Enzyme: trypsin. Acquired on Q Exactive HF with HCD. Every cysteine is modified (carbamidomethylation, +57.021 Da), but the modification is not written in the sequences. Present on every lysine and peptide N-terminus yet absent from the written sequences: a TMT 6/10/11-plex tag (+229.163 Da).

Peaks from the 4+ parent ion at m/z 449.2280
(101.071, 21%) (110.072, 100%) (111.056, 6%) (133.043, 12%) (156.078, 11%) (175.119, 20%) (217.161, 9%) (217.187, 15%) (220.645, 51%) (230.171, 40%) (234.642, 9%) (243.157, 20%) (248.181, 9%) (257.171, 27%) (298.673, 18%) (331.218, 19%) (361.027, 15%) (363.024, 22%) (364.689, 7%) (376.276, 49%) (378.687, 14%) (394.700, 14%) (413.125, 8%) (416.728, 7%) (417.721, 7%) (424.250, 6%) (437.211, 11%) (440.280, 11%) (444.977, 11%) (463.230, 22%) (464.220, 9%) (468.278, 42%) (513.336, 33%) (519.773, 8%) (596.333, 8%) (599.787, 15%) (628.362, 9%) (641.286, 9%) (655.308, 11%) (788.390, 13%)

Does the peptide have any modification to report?
No, none.

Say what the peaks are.
110.072 = imm. H | 376.276 = y1 | 468.278 = b2 | 230.171 = intact tag | 513.336 = y2 | 257.171 = y2^2 | 463.230 = y5^2 | 101.071 = imm. Q | 331.218 = b1 | 298.673 = b3^2 | 599.787 = y7^2 | 378.687 = b4^2 | 394.700 = y4^2 | 788.390 = y4 | 133.043 = imm. C(cam) | 655.308 = y8-NH3^2 | 444.977 = precursor-NH3^4 | 440.280 = a2 | 628.362 = y3 | 234.642 = b2^2 | 641.286 = b8^2 | 413.125 = int HCD | 519.773 = y6^2 | 596.333 = b3

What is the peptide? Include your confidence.
THQCLHCDHK (0.99)

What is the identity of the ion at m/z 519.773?
What appears at m/z 519.773 is y6^2, namely the last 6 residues (LHCDHK), charge 2+.

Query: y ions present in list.
y1, y2, y3, y4, y5, y6 and y7.

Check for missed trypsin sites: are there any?
Zero missed sites.